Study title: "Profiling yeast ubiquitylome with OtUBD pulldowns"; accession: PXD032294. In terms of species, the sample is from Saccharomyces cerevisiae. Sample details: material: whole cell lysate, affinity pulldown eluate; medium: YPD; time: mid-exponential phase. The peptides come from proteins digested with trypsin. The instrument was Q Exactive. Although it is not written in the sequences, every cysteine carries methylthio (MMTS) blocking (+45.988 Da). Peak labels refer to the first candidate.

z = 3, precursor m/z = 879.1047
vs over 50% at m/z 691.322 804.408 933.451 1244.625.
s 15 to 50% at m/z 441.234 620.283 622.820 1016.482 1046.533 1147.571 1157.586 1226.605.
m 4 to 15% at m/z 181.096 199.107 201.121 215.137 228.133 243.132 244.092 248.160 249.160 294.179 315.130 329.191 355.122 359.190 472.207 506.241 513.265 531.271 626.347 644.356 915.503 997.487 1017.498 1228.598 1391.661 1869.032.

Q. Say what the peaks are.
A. 248.160 is y(2), 506.241 is y(4), 620.283 is y(5), 691.322 is y(6), 804.408 is y(7), 933.451 is y(8), 1046.533 is y(9), 1147.571 is y(10), 1244.625 is y(11), 622.820 is y(11)^2, 359.190 is b(4), 531.271 is b(6), 644.356 is b(7), 1016.482 is b(10), 1391.661 is b(13), 513.265 is b(6)-18, 626.347 is b(7)-18, 1226.605 is b(12)-18, 181.096 is PT-18 internal, 199.107 is PT internal, 215.137 is TL internal, 243.132 is IE internal, 244.092 is QD internal, 315.130 is ANE internal, 441.234 is PTLE internal

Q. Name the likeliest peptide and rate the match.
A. IGTSTAIEQDIDFPTLEIANEETK
Confidence: 0.99

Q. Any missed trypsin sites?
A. No site was missed.

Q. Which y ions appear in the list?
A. y2, y4, y5, y6, y7, y8, y9, y10 and y11.